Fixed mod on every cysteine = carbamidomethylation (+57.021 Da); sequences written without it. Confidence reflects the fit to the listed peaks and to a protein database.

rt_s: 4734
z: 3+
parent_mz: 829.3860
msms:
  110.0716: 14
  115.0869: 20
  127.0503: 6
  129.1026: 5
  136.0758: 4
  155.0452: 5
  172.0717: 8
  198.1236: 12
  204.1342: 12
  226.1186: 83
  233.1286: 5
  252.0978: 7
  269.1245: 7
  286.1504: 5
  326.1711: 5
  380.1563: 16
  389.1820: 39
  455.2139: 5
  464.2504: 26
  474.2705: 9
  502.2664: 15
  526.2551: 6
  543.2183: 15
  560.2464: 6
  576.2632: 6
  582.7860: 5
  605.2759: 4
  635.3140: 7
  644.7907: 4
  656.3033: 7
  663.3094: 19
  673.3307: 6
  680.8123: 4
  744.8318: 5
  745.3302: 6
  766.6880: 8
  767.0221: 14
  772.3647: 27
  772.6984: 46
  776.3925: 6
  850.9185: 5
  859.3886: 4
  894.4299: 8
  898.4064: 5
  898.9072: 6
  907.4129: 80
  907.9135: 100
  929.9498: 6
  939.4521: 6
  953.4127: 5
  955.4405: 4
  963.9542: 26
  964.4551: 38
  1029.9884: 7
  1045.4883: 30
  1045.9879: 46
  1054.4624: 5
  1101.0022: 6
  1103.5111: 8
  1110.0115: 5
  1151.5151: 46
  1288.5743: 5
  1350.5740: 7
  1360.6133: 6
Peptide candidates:
#1 GNPQYLPLDEAHPTGGCTNPYGK (confident, 99%)
Modifications: only the fixed ones | Bond coverage: 12 of 22 | Residues whose order the peaks leave open: G1-N2, P7-D9, E10-A11, G15-N19, P20-Y21, G22-K23
Peak labels:
ion	m/z
y2	204.13
y4	464.25
y9	953.41
y10	1054.46
y11	1151.52
y11(2+)	576.26
y12	1288.57
y12(2+)	644.79
y14(2+)	744.83
y17(2+)	907.41
y18(2+)	963.95
y19(2+)	1045.49
y21(3+)	772.36
b2	172.07
b3	269.12
b5	560.25
b6	673.33
y1-18	129.10
y17-18(2+)	898.41
y17-17(2+)	898.91
y18-17(2+)	955.44
y20-17(2+)	1101.00
b2-17	155.05
b3-17	252.10
b4-17	380.16
b5-17	543.22
b6-17	656.30
internal PLD	326.17
internal PQY	389.18
internal PLDE	455.21
internal PQYL	502.27
internal PLDEAH	663.31
immonium H	110.07
immonium Y	136.08
y14(2+)+i	745.33
y21(3+)+i	772.70
y17(2+)+i	907.91
y18(2+)+i	964.46
y19(2+)+i	1045.99

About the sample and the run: The sample was obtained from Homo sapiens. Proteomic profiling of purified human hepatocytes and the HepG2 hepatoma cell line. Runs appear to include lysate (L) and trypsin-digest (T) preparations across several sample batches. Frag. method: HCD.